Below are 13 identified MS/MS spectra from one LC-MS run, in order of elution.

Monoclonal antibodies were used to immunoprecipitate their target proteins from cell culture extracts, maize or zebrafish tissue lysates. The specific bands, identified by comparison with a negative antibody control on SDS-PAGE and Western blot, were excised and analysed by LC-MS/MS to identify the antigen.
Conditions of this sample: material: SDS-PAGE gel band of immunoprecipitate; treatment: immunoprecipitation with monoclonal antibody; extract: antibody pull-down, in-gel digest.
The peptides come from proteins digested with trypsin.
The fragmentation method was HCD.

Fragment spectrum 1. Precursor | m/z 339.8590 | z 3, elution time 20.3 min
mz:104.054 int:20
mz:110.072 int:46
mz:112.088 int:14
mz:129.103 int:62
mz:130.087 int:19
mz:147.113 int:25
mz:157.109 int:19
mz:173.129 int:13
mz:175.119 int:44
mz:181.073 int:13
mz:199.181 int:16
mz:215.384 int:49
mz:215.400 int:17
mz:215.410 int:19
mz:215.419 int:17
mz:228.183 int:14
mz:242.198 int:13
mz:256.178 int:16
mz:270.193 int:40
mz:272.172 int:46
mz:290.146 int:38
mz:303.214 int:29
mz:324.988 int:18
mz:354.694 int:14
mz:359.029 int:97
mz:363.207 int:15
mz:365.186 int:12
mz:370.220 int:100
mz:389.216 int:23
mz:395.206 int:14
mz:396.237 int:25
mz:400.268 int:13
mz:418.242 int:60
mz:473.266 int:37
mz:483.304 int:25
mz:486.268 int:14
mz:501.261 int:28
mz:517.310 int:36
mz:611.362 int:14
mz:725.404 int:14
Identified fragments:
- 147.11: y1 +K
- 303.21: y2 +R
- 418.24: y3 +D
- 517.31: y4 +V
- 256.18: b2 +RV
- 370.22: b3 +N
- 501.26: b4 +M
- 129.10: y1-H2O
- 130.09: y1-NH3
- 228.18: a2
- 473.27: a4
- 104.05: immonium M
- 112.09: immonium R-NH3
Peptide matches:
1. RVNMVDRK | 99%
Modifications: none
Calculated monoisotopic mass: 1016.5549 Da
Error: +0.2 ppm
Matched intensity: 40%
Source protein: Syntaxin-8 (STX8, Q9UNK0)
Residues the ladder does not order: R1-V2

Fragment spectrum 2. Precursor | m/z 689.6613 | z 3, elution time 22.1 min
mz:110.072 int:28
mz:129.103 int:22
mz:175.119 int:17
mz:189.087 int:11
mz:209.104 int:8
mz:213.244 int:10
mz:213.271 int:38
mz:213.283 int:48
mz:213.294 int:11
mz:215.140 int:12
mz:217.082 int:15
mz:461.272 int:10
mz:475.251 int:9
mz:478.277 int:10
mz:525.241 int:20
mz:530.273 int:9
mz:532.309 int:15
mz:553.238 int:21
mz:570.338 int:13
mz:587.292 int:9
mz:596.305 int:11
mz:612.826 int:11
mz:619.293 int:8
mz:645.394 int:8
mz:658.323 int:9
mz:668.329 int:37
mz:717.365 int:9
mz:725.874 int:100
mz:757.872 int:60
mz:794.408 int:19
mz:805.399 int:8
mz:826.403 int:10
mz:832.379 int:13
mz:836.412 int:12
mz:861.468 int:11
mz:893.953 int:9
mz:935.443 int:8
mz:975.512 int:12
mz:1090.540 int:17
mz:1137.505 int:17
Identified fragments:
- 175.12: y1 +R
- 570.34: y5
- 478.28: y9^2+
- 757.87: y14^2+
- 826.40: y15^2+ +H
- 217.08: b2 +SE
- 553.24: b6
- 725.87: y14-CH4SO^2+
- 794.41: y15-CH4SO^2+
- 189.09: a2
- 525.24: a6
- 668.33: precursor-CH4SO^3+
- 110.07: immonium H
Peptide matches:
1. SEAGAHPEGM[Oxidation]EGATRPGLQR | 90%
Modifications: oxidation on M10
Calculated monoisotopic mass: 2065.9600 Da
Error: +1.0 ppm
Matched intensity: 50%
Source protein: S-geranylgeranyl-glutathione receptor P2RY8 (P2RY8, Q86VZ1)
Residues the ladder does not order: S1-E2, A3-A5, P7-E11, G12-R15, P16-Q19
Further peaks fit a co-eluting peptide: AAM[Oxidation]DNSEIAGEKK (2+), giving y4 461.27, y5 532.31, y6 645.39, y8 861.47, y9 975.51, y10 1090.54

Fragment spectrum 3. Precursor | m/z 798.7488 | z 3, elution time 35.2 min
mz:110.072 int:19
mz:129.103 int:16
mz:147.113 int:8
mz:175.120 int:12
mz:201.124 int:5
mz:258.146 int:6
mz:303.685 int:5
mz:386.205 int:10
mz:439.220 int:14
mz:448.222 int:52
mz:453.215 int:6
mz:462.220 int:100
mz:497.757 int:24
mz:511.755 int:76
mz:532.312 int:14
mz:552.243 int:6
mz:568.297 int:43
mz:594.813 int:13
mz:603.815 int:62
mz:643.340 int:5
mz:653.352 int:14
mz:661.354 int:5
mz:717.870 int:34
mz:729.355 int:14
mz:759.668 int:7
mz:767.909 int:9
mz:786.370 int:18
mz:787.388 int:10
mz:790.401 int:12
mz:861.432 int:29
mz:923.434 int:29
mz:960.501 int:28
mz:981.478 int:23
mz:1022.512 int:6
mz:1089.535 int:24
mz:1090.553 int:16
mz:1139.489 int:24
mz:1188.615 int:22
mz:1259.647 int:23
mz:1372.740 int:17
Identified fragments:
- 147.11: y1 +K
- 532.31: y4 +KEQ
- 661.35: y5 +E
- 790.40: y6 +E
- 861.43: y7 +A
- 960.50: y8 +V
- 1089.54: y9 +E
- 1188.62: y10 +V
- 594.81: y10^2+
- 1259.65: y11 +A
- 1372.74: y12 +L
- 729.36: b6
- 786.37: b7 +G
- 923.43: b8 +H
- 462.22: b8^2+
- 1022.51: b9 +V
- 511.76: b9^2+
- 568.30: b10^2+ +L
- 603.82: b11^2+ +A
- 653.35: b12^2+ +V
- 717.87: b13^2+ +E
- 129.10: y1-H2O
- 258.15: y2-NH3
- 386.21: y3-H2O
- 643.34: y5-H2O
- 453.22: b8-H2O^2+
- 201.12: internal SL
- 110.07: immonium H
Peptide matches:
1. ESLRQDGHVLAVEVAEEKEQK | 99%
Modifications: none
Calculated monoisotopic mass: 2393.2187 Da
Error: +2.5 ppm
Matched intensity: 76%
Source protein: Calmin (CLMN, Q96JQ2)
Residues the ladder does not order: E1-D6, K18-Q20

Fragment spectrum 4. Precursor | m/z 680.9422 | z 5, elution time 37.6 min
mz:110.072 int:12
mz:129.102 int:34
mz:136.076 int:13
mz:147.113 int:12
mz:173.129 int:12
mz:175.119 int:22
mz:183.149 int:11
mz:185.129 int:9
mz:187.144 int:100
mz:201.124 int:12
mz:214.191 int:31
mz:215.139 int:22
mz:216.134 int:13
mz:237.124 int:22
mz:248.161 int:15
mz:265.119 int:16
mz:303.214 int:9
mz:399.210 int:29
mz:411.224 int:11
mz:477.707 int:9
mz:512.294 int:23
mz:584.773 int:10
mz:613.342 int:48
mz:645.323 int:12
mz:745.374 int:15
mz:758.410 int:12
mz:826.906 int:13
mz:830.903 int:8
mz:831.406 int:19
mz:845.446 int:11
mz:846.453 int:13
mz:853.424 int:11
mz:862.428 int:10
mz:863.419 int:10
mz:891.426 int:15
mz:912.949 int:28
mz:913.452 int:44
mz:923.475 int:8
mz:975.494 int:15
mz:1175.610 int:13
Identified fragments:
- 175.12: y1 +R
- 399.21: y3 +SH
- 512.29: y4 +I
- 613.34: y5 +T
- 853.42: y24^3+
- 923.48: y26^3+ +PI
- 216.13: b2 +SK
- 863.42: b25^3+
- 110.07: immonium H
Peptide matches:
1. SKNVGM[Oxidation]PIAM[Oxidation]LLHTDGAHERPGGDATVTISHR | 90%
Modifications: oxidation on M6 and oxidation on M10
Calculated monoisotopic mass: 3399.6776 Da
Error: -0.9 ppm
Matched intensity: 24%
Source protein: Bifunctional methylenetetrahydrofolate dehydrogenase/cyclohydrolase, mitochondrial (MTHFD2, P13995)
Residues the ladder does not order: S1-K2, N3-M6, P7-I8, A9-A25, T26-V27, S30-H31

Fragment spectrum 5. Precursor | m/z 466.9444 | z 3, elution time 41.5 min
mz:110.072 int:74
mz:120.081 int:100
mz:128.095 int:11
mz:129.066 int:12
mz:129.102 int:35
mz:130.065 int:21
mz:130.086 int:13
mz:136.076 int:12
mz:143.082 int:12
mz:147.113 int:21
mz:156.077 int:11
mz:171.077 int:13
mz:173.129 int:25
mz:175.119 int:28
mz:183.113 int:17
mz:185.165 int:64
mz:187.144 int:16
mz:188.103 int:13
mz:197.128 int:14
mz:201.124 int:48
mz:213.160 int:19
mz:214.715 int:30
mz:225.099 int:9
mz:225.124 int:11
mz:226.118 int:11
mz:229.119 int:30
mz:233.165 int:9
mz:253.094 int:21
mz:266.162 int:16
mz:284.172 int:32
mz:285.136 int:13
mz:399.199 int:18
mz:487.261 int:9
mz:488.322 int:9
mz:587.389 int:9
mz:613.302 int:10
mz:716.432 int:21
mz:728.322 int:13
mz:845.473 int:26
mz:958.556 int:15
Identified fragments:
- 147.11: y1 +K
- 488.32: y4 +NKV
- 587.39: y5 +V
- 716.43: y6 +E
- 845.47: y7 +E
- 958.56: y8 +I
- 213.16: b2 +LV
- 129.10: y1-H2O
- 130.09: y1-NH3
- 185.17: a2
Peptide matches:
1. LVEVIEEVNKVK | 99%
Modifications: none
Calculated monoisotopic mass: 1397.8130 Da
Error: -1.1 ppm
Matched intensity: 26%
Source protein: Shootin-1 (SHTN1, A0MZ66)
Residues the ladder does not order: L1-V2, E3-V4, N9-V11

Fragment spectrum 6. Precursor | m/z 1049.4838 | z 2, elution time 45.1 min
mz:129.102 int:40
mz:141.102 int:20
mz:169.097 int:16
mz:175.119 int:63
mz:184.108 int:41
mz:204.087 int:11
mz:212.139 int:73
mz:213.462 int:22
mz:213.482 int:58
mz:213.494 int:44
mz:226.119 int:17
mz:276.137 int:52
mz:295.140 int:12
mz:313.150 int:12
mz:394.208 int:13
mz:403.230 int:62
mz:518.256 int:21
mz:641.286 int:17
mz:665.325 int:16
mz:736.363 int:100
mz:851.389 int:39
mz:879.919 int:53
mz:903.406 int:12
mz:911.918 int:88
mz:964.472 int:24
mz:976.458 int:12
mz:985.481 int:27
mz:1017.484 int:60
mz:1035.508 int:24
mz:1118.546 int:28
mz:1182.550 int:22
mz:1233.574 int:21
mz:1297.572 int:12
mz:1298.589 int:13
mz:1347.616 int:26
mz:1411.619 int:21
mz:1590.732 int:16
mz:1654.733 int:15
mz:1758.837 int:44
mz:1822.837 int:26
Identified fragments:
- 175.12: y1 +R
- 403.23: y3 +LD
- 518.26: y4 +D
- 665.33: y5 +F
- 736.36: y6 +A
- 851.39: y7 +D
- 964.47: y8 +L
- 1035.51: y9 +A
- 1182.55: y10 +M[Oxidation]
- 1297.57: y11 +D
- 1411.62: y12 +N
- 1654.73: y15 +GSV
- 1822.84: y17 +PA
- 911.92: y17^2+
- 276.14: b2 +M[Oxidation]K
- 1118.55: y10-CH4SO
- 1233.57: y11-CH4SO
- 1347.62: y12-CH4SO
- 1590.73: y15-CH4SO
- 1758.84: y17-CH4SO
- 879.92: y17-CH4SO^2+
- 903.41: y17-NH3^2+
- 212.14: b2-CH4SO
- 1017.48: precursor-CH4SO^2+
- 141.10: internal PA-CO
- 169.10: internal PA
- 226.12: internal PAG
- 313.15: internal PAGS
Peptide matches:
1. M[Oxidation]KPAGSVNDM[Oxidation]ALDAFDLDR | 99%
Modifications: oxidation on M1 and oxidation on M10
Calculated monoisotopic mass: 2096.9507 Da
Error: +1.1 ppm
Matched intensity: 76%
Source protein: Ena/VASP-like protein (EVL, Q9UI08)
Residues the ladder does not order: M1-K2, P3-A4, G5-V7, L17-D18

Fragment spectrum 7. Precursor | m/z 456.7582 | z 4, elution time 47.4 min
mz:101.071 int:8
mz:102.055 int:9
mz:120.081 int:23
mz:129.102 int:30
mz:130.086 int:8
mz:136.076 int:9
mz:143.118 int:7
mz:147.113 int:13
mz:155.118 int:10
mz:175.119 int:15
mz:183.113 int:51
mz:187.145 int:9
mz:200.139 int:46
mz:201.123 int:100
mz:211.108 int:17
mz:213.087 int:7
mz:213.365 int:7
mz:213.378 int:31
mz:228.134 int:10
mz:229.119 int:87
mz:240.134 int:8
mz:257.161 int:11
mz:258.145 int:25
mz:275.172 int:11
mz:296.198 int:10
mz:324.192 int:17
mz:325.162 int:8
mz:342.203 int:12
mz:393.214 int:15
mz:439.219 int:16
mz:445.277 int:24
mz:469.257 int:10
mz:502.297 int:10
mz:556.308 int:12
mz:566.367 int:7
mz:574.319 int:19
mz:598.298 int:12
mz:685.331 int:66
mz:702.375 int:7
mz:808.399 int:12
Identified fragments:
- 147.11: y1 +K
- 275.17: y2 +Q
- 445.28: y4 +GI
- 574.32: y5 +E
- 229.12: b2 +EV
- 342.20: b3 +I
- 129.10: y1-H2O
- 130.09: y1-NH3
- 257.16: y2-H2O
- 258.15: y2-NH3
- 556.31: y5-H2O
- 211.11: b2-H2O
- 324.19: b3-H2O
- 439.22: b4-H2O
- 102.06: a1
- 201.12: a2
- 200.14: internal QV-CO
- 213.09: internal PD
- 228.13: internal QV
- 101.07: immonium Q
Peptide matches:
1. EVIDLLKPDQVEGIQK | 90%
Modifications: none
Calculated monoisotopic mass: 1823.0040 Da
Error: -0.2 ppm
Matched intensity: 60%
Source protein: Kinectin (KTN1, Q86UP2)
Residues the ladder does not order: E1-V2, D4-V11, G13-I14

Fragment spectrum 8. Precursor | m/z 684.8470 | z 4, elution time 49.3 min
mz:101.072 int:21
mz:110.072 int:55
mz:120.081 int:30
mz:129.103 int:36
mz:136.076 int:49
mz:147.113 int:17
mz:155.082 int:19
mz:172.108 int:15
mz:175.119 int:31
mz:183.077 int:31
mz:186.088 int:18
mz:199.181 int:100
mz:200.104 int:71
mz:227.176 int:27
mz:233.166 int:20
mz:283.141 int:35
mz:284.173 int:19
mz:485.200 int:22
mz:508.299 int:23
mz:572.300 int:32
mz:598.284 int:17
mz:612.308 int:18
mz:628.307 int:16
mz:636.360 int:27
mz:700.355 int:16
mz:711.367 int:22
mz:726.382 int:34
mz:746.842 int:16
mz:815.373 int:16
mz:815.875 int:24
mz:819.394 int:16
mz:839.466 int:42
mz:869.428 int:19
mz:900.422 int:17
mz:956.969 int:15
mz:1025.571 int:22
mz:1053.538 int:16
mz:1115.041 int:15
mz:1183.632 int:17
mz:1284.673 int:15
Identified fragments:
- 175.12: y1 +R
- 572.30: y4 +HM[Oxidation]L
- 700.36: y5 +Q
- 746.84: y11^2+
- 815.37: y12^2+ +H
- 900.42: y14^2+ +VA
- 956.97: y15^2+ +L
- 628.31: y21^4+
- 227.18: b2 +LL
- 711.37: b7
- 508.30: y4-CH4SO
- 636.36: y5-CH4SO
- 199.18: a2
- 283.14: internal PGQ
- 485.20: internal PGQSD
- 598.28: internal PGQSDL
- 101.07: immonium Q
- 110.07: immonium H
- 136.08: immonium Y
- 815.88: y12^2+ M+1
Peptide matches:
1. LLPGQSDLLVAHNTWNNYQHM[Oxidation]LR | 90%
Modifications: oxidation on M21
Calculated monoisotopic mass: 2735.3602 Da
Error: -0.5 ppm
Matched intensity: 54%
Source protein: Putative phospholipase B-like 2 (PLBD2, Q8NHP8)
Residues the ladder does not order: P3-D7, V10-A11, N13-Y18, H20-L22
Further peaks fit a co-eluting peptide: AQIQQFHSQIAAQTSASVLAEELHK (4+), giving y1 147.11, b2 200.10, y2 284.17, y6 726.38, y7 839.47, y9 1025.57, y11 1183.63, y12 1284.67

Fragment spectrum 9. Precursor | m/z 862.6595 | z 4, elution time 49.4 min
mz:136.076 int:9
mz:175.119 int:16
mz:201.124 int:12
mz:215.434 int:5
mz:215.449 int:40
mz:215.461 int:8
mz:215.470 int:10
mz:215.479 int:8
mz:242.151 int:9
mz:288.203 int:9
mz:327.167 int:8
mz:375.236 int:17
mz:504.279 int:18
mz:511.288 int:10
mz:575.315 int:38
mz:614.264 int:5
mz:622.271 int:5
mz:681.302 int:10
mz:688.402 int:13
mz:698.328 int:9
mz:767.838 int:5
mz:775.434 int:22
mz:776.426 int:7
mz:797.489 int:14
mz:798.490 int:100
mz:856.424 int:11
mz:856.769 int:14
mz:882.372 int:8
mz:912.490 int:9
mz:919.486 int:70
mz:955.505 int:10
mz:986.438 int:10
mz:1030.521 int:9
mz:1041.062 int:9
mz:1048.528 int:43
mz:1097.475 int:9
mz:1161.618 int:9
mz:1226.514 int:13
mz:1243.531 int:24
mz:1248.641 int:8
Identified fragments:
- 175.12: y1 +R
- 288.20: y2 +L
- 375.24: y3 +S
- 504.28: y4 +E
- 575.32: y5 +A
- 688.40: y6 +L
- 775.43: y7 +S
- 919.49: y9 +GS
- 1048.53: y10 +E
- 1161.62: y11 +L
- 1248.64: y12 +S
- 698.33: b6
- 986.44: b9 +SNS
- 1243.53: b11 +QE
- 622.27: b11^2+
- 1030.52: y10-H2O
- 681.30: b6-NH3
- 882.37: b8-NH3
- 1097.48: b10-NH3
- 1226.51: b11-NH3
- 201.12: internal SL
- 327.17: internal PASA
- 511.29: internal PASALA
Peptide matches:
1. QVDHFASNSQEPASALATEDTSLEGSSLAESLR | 90%
Modifications: none
Calculated monoisotopic mass: 3446.6074 Da
Error: +0.4 ppm
Matched intensity: 59%
Source protein: Angiogenic factor with G patch and FHA domains 1 (AGGF1, Q8N302)
Residues the ladder does not order: Q1-A6, S7-S9, Q10-E11, P12-T21, G25-S26

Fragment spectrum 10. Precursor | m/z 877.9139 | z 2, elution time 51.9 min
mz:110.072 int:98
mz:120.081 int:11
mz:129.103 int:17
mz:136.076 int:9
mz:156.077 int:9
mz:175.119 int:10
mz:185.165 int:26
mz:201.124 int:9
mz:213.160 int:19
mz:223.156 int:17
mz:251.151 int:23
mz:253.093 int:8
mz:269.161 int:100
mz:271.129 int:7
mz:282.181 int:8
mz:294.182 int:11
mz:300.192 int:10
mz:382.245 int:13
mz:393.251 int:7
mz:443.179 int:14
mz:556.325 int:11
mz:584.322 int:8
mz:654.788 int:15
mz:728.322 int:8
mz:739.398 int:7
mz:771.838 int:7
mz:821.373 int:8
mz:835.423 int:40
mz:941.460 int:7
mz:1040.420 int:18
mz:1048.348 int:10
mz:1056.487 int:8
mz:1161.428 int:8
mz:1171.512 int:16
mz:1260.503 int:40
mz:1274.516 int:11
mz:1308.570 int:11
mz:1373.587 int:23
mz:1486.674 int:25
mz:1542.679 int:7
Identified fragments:
- 269.16: y2 +HI
- 382.25: y3 +L
- 739.40: y6 +EDL
- 941.46: y8 +SD
- 1056.49: y9 +D
- 1171.51: y10 +D
- 1308.57: y11 +H
- 654.79: y11^2+
- 728.32: y12^2+ +F
- 1542.68: y13 +S
- 771.84: y13^2+
- 821.37: y14^2+ +V
- 213.16: b2 +LV
- 300.19: b3 +S
- 584.32: b5 +FH
- 1260.50: b11
- 1373.59: b12 +L
- 1486.67: b13 +L
- 251.15: y2-H2O
- 282.18: b3-H2O
- 185.17: a2
- 556.33: a5
- 253.09: internal HD
- 110.07: immonium H
- 120.08: immonium F
Peptide matches:
1. LVSFHDDSDEDLLHI | 99%
Modifications: none
Calculated monoisotopic mass: 1753.8159 Da
Error: -1.5 ppm
Matched intensity: 72%
Source protein: Cation-independent mannose-6-phosphate receptor (IGF2R, P11717)
Residues the ladder does not order: S8-D9, E10-D11, H14-I15

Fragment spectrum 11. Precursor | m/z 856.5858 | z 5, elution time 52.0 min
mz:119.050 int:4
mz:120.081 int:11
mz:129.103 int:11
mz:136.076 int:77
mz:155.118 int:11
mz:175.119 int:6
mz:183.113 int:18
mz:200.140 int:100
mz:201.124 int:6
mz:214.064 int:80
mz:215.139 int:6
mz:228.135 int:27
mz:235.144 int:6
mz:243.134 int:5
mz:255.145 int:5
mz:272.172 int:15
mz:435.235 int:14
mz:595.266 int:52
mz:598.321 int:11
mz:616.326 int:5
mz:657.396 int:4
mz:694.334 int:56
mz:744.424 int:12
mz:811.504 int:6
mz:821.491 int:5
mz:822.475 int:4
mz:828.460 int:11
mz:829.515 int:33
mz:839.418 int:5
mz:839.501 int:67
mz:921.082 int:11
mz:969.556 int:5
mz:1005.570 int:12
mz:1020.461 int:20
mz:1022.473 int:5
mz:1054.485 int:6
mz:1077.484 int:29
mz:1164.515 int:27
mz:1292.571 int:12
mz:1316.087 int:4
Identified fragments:
- 175.12: y1 +R
- 272.17: y2 +P
- 435.24: y3 +Y
- 595.27: y4 +C[Carbamidomethyl]
- 694.33: y5 +V
- 1020.46: y7 +YY
- 1077.48: y8 +G
- 1164.52: y9 +S
- 1292.57: y10 +Q
- 228.14: b2 +NI
- 255.15: y2-NH3
- 200.14: a2
- 183.11: internal LS-H2O
- 201.12: internal LS
- 215.14: internal EL-CO
- 243.13: internal EL
- 120.08: immonium F
- 136.08: immonium Y
Peptide matches:
1. NIGGDEDDKNIGSDEDHLSLKEFSELEQSGYYVC[Carbamidomethyl]YPR | 90%
Modifications: carbamidomethylation on C34
Calculated monoisotopic mass: 4277.8971 Da
Error: -1.1 ppm
Matched intensity: 60%
Source protein: T-cell surface glycoprotein CD3 epsilon chain (CD3E, P07766)
Residues the ladder does not order: N1-I2, G3-E27

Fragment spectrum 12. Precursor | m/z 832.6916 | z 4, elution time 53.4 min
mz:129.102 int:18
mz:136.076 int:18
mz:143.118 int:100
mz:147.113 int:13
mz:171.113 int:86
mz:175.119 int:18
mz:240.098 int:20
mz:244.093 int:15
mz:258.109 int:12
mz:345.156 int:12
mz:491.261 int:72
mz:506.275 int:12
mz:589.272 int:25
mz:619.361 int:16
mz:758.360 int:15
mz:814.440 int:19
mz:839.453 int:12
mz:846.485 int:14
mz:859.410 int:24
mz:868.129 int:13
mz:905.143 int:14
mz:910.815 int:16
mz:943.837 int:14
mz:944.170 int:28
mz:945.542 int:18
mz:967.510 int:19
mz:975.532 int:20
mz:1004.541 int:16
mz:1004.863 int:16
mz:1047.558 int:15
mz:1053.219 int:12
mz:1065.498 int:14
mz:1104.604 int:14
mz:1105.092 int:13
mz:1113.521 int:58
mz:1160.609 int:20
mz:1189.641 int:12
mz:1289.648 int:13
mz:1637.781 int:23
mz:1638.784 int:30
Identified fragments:
- 147.11: y1 +K
- 945.54: y8
- 1004.54: y17^2+
- 1104.60: y19^2+ +AE
- 1189.64: y21^2+ +AV
- 868.13: y23^3+ +SH
- 910.82: y24^3+ +Q
- 943.84: y25^3+ +V
- 967.51: y26^3+ +A
- 1053.22: y28^3+ +EQ
- 171.11: b2 +GI
- 129.10: y1-H2O
- 143.12: a2
- 944.17: y25^3+ M+1
Peptide matches:
1. GIEQAVQSHAVAEEEARKAHQLWLSVEALK | 90%
Modifications: none
Calculated monoisotopic mass: 3326.7371 Da
Error: +0.0 ppm
Matched intensity: 41%
Source protein: MICOS complex subunit MIC60 (IMMT, Q16891)
Residues the ladder does not order: G1-I2, E3-Q4, S8-H9, A10-V11, A12-E13, E14-L22, W23-L29
Further peaks fit a co-eluting peptide: AGDMENAENILTVMR (2+), giving y1 175.12, b3 244.09, y4 506.28, y5 619.36, y7 846.49, y8 975.53, y10 1160.61, y11 1289.65

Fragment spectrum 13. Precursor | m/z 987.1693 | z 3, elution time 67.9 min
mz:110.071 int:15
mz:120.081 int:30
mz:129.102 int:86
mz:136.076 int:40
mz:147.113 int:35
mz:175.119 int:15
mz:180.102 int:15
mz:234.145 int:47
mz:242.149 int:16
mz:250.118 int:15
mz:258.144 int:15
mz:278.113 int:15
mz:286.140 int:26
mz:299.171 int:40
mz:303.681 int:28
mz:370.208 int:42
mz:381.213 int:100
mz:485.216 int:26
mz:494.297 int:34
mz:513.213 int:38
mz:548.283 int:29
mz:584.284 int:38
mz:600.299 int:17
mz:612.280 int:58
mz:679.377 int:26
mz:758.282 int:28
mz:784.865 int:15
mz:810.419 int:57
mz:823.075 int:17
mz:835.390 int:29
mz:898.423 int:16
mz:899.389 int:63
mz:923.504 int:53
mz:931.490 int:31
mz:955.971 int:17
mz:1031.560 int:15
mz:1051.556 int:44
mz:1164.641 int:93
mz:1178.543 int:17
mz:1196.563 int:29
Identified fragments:
- 147.11: y1 +K
- 234.15: y2 +S
- 381.21: y3 +F
- 494.30: y4 +I
- 679.38: y6 +NA
- 810.42: y7 +M
- 923.50: y8 +L
- 1051.56: y9 +Q
- 1164.64: y10 +I
- 513.21: b4
- 612.28: b5 +V
- 899.39: b8 +GTE
- 1196.56: b11 +PSI
- 784.87: b14^2+ +KED
- 898.42: b16^2+ +QV
- 129.10: y1-H2O
- 548.28: b5-CH4SO
- 835.39: b8-CH4SO
- 1178.54: b11-H2O
- 485.22: a4
- 584.28: a5
- 242.15: internal IQ
- 258.14: internal KE
- 299.17: internal NAI
- 110.07: immonium H
- 120.08: immonium F
Peptide matches:
1. LM[Oxidation]DHVGTEPSIKEDQVIQLMNAIFSK | 99%
Modifications: oxidation on M2
Calculated monoisotopic mass: 2958.4831 Da
Error: +1.0 ppm
Matched intensity: 77%
Source protein: Dolichyl-diphosphooligosaccharide--protein glycosyltransferase subunit 2 (RPN2, P04844)
Residues the ladder does not order: L1-H4, G6-E8, P9-I11, K12-D14, Q15-V16, N21-A22